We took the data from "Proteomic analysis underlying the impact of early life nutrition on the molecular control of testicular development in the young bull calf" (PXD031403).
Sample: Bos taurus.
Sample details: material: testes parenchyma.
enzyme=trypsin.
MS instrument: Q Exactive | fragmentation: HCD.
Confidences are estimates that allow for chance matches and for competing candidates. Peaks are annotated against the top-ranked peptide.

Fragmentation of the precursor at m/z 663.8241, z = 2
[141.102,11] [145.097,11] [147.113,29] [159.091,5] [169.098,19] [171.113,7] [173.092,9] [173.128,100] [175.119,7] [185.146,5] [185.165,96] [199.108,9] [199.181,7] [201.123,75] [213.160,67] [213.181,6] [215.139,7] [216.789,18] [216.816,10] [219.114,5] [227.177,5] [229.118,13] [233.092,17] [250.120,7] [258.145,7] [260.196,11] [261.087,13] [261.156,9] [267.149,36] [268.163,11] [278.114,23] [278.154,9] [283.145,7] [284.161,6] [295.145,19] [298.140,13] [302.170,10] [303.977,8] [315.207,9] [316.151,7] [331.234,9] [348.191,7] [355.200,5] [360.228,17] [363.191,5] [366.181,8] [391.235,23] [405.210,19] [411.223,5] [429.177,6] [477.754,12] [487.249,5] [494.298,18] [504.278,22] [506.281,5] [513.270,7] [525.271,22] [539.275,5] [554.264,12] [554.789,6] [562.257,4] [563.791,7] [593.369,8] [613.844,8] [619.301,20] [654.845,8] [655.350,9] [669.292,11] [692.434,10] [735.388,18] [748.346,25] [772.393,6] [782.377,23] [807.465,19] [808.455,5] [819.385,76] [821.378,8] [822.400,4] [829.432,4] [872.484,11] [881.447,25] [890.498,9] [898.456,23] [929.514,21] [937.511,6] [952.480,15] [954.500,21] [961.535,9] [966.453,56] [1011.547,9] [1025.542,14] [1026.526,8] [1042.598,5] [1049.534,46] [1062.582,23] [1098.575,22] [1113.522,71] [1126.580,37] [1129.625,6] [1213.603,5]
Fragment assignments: 147.113: y1+ +K, 278.154: y2+ +M, 554.264: y4+ +FE, 669.292: y5+ +D, 782.377: y6+ +I, 881.447: y7+ +V, 952.480: y8+ +A, 1049.534: y9+ +P, 525.271: y9++, 278.114: b2+ +YN, 261.087: b2-NH3+, 429.177: b4-NH3+, 250.120: a2+
Possible sequences: {"YNPAVIDFEMK": "90%"}
Modifications: none
Mass error: +0.8 ppm
Intensity explained: 14%
Protein match: Complement component 8, alpha polypeptide (C8A, Q2KIH5)
Residues: 457-467
Protein's organism: Bos taurus
Stretches of unproven order: Y1-N2, F8-E9